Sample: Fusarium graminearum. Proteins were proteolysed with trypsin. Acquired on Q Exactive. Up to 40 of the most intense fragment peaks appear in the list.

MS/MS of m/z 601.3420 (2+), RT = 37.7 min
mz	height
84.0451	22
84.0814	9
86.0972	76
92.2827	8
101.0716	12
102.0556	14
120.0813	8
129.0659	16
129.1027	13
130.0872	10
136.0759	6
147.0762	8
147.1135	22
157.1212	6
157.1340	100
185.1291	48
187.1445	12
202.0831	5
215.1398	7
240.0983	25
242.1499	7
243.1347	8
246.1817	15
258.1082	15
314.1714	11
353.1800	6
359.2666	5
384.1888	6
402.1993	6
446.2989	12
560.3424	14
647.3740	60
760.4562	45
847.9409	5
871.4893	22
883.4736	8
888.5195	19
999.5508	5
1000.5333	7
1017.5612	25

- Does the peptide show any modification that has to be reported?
  No, nothing to report.

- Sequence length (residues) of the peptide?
  It contains 11 residues.

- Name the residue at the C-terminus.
  Residue: lysine (K).

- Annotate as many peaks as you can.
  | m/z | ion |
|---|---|
| 147.1135 | y1 |
| 246.1817 | y2 |
| 359.2666 | y3 |
| 446.2989 | y4 |
| 560.3424 | y5 |
| 647.3740 | y6 |
| 760.4562 | y7 |
| 888.5195 | y8 |
| 1017.5612 | y9 |
| 185.1291 | b2 |
| 314.1714 | b3 |
| 129.1027 | y1-18 |
| 130.0872 | y1-17 |
| 871.4893 | y8-17 |
| 999.5508 | y9-18 |
| 1000.5333 | y9-17 |
| 157.1340 | a2 |
| 202.0831 | int SN |
| 215.1398 | int LE-28 |
| 240.0983 | int EQ-18 |
| 242.1499 | int QL |
| 243.1347 | int LE |
| 258.1082 | int EQ |
| 402.1993 | int LSNS |
| 84.0451 | imm(E-18) |
| 84.0814 | imm(K-17) |
| 86.0972 | imm(L/I) |
| 101.0716 | imm(Q) |
| 102.0556 | imm(E) |

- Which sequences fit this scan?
  ALEQLSNSIVK
Confidence: 99%
Not ruled out: none

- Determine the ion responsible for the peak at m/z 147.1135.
  The annotation at m/z 147.1135 is y1, which stands for the last residue (K), charge 1+.

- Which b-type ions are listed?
  b2 and b3.

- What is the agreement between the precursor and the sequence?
  Against the calculated m/z of 601.3430, the error is -1.6 ppm.

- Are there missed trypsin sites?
  No missed sites.